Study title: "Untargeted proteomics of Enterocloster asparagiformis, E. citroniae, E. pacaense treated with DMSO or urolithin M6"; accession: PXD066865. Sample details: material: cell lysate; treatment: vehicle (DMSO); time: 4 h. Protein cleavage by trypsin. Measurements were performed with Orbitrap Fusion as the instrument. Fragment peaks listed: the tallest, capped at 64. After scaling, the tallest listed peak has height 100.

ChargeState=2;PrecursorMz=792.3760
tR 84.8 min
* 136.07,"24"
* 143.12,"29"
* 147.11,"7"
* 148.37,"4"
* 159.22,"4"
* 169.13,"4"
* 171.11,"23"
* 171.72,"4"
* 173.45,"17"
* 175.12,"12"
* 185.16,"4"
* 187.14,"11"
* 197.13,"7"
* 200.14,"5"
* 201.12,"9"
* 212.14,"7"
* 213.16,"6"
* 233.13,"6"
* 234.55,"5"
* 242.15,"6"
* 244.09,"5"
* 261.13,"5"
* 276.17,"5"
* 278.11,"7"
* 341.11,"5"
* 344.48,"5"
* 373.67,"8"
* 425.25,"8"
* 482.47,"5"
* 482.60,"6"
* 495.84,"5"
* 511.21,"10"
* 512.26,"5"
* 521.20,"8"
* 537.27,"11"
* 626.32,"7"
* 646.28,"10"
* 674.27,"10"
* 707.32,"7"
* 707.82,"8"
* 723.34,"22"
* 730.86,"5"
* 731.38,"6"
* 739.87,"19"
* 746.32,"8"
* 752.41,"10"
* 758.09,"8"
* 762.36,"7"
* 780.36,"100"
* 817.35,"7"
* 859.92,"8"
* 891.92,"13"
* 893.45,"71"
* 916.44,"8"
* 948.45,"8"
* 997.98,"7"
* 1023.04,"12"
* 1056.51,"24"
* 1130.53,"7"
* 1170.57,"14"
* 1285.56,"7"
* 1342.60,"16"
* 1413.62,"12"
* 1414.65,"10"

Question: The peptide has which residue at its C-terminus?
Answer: Arginine [R].

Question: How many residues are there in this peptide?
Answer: 15 amino acid residues.

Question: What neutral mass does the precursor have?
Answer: 1582.737 Da; that is (m/z − 1.00728) times 2.

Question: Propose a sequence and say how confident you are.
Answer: AVAGDNYLGGENFTR (prob. 99%)

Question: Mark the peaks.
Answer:
* 175.12 = y1
* 276.17 = y2
* 537.27 = y4
* 723.34 = y6
* 780.36 = y7
* 893.45 = y8
* 1056.51 = y9
* 1170.57 = y10
* 1285.56 = y11
* 1342.60 = y12
* 1413.62 = y13
* 707.32 = y13^2
* 171.11 = b2
* 242.15 = b3
* 762.36 = y7-H2O
* 511.21 = b6-NH3
* 674.27 = b7-NH3
* 143.12 = a2
* 244.09 = internal EN
* 278.11 = internal NY
* 136.07 = immonium Y
* 707.82 = y13^2 13C

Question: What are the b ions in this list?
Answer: b2 and b3.

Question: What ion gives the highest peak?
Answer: The peak at m/z 780.36 comes from y7, that is, the last 7 residues (GGENFTR), charge 1+.

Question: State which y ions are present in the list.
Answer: y1, y2, y4, y6, y7, y8, y9, y10, y11, y12 and y13.

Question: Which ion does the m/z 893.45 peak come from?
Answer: That peak, m/z 893.45, is y8: the last 8 residues (LGGENFTR), charge 1+.